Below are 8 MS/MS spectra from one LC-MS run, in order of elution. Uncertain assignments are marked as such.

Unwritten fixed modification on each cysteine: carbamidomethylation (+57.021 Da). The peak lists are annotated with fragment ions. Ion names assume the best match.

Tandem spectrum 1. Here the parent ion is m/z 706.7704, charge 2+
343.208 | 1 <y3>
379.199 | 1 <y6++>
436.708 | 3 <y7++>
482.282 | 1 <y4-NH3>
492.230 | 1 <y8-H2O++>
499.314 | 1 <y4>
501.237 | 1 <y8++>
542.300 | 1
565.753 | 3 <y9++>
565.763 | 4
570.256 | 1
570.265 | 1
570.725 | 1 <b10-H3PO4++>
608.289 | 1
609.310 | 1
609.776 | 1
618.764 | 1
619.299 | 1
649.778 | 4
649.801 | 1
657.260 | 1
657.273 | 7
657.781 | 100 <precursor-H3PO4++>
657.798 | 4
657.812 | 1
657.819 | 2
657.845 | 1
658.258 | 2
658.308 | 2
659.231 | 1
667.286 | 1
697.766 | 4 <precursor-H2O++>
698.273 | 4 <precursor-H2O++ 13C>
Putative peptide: S[Phospho]DEEDEERPAR
Assignment confidence: 85%

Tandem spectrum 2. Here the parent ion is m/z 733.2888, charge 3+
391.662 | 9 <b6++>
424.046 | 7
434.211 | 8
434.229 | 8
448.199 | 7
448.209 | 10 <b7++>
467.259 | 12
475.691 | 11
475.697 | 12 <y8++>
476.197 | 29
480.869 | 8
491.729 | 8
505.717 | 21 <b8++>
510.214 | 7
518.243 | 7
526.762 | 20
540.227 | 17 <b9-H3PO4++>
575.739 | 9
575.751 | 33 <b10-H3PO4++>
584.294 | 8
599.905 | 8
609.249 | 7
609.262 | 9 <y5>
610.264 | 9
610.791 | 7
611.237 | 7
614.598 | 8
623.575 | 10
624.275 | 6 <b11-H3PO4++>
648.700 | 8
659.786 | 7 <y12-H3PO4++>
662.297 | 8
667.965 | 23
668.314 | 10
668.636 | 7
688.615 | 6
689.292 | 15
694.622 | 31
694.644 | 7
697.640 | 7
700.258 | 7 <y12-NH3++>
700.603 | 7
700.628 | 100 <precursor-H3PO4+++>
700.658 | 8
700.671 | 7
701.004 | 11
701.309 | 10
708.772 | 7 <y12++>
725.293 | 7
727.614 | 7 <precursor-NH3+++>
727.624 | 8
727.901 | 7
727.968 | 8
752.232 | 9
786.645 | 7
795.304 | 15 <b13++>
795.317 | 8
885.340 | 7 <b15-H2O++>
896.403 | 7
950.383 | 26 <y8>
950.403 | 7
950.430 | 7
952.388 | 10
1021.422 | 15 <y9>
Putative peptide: RKNS[Phospho]TDLDS[Phospho]APEDPTS[Phospho]PK
Assignment confidence: 30%
Alternatives: RKNS[Phospho]TDLDS[Phospho]APEDPT[Phospho]SPK (prob. 20%); RKNST[Phospho]DLDS[Phospho]APEDPTS[Phospho]PK (prob. 15%); RKNST[Phospho]DLDS[Phospho]APEDPT[Phospho]SPK (prob. 10%)
The fragments leave the site open.

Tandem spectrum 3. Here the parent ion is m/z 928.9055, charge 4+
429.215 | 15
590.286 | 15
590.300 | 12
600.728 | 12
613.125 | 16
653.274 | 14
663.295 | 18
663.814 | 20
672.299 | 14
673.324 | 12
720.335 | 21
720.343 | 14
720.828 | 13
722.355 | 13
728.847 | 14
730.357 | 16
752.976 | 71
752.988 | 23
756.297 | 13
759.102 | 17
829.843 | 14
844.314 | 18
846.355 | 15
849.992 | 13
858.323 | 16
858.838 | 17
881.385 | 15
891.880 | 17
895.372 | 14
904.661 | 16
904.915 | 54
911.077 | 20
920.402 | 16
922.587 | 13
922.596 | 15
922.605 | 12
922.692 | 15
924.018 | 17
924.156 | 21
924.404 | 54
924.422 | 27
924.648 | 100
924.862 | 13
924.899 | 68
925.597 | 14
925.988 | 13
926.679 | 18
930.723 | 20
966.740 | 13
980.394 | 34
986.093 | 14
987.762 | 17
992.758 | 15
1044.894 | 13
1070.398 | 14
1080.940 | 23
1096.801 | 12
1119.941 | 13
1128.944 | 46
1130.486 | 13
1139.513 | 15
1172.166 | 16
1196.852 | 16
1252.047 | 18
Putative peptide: unassigned

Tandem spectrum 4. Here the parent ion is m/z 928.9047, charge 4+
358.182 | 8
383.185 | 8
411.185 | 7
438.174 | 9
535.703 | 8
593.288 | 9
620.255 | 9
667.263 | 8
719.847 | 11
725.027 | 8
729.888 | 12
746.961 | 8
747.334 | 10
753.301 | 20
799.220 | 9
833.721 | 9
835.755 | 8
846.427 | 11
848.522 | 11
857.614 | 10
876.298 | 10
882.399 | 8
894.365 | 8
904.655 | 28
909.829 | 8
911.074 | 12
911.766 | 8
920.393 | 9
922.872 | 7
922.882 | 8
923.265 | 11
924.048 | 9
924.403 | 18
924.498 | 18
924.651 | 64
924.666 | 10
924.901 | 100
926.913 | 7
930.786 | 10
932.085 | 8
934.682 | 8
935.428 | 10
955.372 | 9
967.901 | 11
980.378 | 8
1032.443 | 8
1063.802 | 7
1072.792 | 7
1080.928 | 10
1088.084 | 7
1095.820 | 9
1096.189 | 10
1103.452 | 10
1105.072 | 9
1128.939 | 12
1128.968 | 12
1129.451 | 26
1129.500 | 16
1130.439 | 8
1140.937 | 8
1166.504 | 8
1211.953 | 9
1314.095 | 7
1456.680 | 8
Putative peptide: no confident match

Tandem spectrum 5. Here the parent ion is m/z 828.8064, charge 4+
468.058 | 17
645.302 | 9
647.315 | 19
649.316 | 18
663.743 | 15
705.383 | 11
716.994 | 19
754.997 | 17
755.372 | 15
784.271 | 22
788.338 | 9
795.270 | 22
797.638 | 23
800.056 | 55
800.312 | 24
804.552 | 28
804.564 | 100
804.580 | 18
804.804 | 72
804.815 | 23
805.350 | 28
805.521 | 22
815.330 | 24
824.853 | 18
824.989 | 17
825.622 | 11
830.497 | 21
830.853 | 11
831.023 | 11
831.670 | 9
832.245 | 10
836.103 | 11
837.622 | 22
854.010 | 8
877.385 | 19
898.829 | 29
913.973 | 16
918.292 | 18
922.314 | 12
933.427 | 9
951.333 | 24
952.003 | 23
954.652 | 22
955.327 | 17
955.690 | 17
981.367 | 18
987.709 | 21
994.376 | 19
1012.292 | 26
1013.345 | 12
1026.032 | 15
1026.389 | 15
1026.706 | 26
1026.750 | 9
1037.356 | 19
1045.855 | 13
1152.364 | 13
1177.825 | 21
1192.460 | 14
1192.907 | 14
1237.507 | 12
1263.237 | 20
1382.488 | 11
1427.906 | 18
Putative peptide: no confident match

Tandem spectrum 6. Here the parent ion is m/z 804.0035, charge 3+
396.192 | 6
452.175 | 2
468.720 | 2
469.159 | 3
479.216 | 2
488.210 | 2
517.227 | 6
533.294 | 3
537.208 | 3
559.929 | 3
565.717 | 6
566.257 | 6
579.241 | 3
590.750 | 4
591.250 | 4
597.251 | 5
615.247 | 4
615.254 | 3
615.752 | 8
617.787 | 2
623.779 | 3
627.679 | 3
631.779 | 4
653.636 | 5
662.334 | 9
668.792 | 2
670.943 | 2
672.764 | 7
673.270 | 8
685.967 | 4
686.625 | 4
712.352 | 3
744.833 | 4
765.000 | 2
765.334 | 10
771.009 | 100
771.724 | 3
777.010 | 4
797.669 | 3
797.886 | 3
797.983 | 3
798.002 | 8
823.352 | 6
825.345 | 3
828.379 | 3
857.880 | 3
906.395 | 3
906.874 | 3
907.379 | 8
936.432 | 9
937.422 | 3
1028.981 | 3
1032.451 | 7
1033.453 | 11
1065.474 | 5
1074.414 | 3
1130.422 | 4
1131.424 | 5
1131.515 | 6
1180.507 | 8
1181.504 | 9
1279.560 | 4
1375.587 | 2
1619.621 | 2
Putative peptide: unidentified

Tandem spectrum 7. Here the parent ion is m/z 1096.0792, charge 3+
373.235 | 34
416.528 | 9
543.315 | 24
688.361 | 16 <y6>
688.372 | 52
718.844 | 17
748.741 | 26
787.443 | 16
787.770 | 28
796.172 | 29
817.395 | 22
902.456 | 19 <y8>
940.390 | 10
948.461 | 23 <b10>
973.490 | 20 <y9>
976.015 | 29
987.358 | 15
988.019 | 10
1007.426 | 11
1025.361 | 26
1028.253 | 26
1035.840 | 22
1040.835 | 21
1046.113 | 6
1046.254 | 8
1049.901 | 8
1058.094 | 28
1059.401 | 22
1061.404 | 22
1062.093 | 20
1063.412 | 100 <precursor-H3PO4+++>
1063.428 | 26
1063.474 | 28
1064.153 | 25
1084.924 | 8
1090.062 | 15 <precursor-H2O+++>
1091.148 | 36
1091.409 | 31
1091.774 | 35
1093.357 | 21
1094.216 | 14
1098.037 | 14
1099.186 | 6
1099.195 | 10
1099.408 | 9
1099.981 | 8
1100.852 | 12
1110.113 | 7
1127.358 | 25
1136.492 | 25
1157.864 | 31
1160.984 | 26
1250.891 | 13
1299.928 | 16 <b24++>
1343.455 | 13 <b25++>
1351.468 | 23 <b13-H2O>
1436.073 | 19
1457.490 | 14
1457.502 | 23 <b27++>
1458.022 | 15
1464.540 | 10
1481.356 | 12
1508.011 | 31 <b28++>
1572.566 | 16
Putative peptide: KVTSPSSSSSS[Phospho]S[Phospho]SSDSES[Phospho]DDEADVSEVTPR
Assignment confidence: 10%
Alternatives: KVTSPSSSSSS[Phospho]SS[Phospho]SDSES[Phospho]DDEADVSEVTPR (prob. 10%); KVTSPSSSSSSS[Phospho]S[Phospho]SDSES[Phospho]DDEADVSEVTPR (prob. 10%); KVTSPSSSSSS[Phospho]S[Phospho]SSDS[Phospho]ESDDEADVSEVTPR (prob. 5%)
The fragments leave the site open.

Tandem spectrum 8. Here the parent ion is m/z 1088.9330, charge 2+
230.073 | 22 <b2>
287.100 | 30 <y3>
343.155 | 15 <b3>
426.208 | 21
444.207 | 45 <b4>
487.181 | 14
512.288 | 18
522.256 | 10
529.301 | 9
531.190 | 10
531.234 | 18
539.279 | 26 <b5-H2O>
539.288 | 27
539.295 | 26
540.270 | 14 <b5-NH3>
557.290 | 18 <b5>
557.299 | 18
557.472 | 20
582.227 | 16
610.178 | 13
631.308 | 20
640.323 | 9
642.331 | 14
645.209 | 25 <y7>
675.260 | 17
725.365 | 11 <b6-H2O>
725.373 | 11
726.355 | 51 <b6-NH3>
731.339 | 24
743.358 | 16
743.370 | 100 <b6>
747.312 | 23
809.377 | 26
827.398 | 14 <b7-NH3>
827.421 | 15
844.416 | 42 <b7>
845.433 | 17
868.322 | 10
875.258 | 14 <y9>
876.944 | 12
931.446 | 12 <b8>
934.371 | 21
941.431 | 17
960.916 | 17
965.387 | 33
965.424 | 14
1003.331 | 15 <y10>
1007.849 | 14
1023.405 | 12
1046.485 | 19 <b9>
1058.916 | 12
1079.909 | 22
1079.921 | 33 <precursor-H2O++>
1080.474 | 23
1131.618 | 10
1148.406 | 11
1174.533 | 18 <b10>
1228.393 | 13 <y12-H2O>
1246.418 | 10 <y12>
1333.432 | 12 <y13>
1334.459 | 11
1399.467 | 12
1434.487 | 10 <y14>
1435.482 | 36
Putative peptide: DNLTLWTSDQQDDDGGEGN[Ammonia-loss]N
Assignment confidence: 35%
Alternatives: DNLTLWTSDQQDDDGGEGNN[Ammonia-loss] (prob. 35%)
The fragments leave the site open.

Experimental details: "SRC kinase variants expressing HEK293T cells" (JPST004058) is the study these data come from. The biological source of the sample is Homo sapiens. Experimental condition: strain: HEK293T; material: cell lysate; extract: TiO2 phosphopeptide enrichment; genotype: GFP only (control). The protease used was trypsin.